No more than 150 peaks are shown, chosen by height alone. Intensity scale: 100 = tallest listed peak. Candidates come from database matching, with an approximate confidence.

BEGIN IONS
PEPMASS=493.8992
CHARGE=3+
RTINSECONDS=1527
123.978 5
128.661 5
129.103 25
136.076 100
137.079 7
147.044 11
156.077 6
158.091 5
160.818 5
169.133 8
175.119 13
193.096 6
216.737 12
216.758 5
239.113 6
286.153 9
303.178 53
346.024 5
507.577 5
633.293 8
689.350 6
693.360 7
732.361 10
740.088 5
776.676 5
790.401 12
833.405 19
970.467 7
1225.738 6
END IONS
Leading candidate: YGSTTHTVNTDQR (confidence 99%)
Formula: C60H94N20O24 | Calculated mass: 1478.6750 Da | Mass error: +0.5 ppm | Matched intensity: 64% | Cleavages seen: 6 of 12 | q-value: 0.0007 | Residues whose order the peaks leave open: Y1-T5, N9-D11
Peak assignments: 175.119 y1 +R, 303.178 y2 +Q, 633.293 y5 +NTD, 732.361 y6 +V, 833.405 y7 +T, 970.467 y8 +H, 158.091 y1-NH3, 286.153 y2-NH3, 193.096 a2, 239.113 TH internal, 136.076 immonium Y, 137.079 immonium Y+i

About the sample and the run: Conditions of this sample: material: conidial surface peptides (trypsin shaving); medium: potato dextrose agar. Protease: trypsin. Spectrometer: Q Exactive HF.